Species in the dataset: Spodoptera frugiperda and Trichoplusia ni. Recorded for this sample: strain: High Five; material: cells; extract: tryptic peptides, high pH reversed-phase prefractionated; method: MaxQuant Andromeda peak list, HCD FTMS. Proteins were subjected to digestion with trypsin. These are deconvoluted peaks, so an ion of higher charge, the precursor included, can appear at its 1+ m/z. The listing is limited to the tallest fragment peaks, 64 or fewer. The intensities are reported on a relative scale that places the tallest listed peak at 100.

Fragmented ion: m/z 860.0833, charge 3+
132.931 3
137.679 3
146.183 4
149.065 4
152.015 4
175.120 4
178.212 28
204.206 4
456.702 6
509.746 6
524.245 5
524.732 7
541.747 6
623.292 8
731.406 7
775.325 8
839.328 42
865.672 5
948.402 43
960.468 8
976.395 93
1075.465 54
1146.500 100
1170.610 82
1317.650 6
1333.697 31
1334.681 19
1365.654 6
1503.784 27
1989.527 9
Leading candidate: M(ox)RYEAGDHVAVYPINDTNLVER
Assignment confidence: highly likely, 90%
Mods: oxidation on M1
Elemental formula: C111H172N32O37S
Monoisotopic mass: 2577.2282 Da
Mass error: -0.0 ppm
Share of listed intensity explained: 74%
Bond coverage: 9 of 21
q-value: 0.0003
From protein: NADPH--cytochrome P450 reductase (LOC113507001, A0A7E5WXT0)
Measured neutral mass: 2577.228 Da
Interpreted peaks:
- 175.120: y1
- 623.292: b11^2+
- 731.406: y6
- 839.328: b7
- 948.402: a8
- 960.468: y8
- 976.395: b8
- 1075.465: b9
- 1146.500: b10
- 1170.610: y10
- 1503.784: y13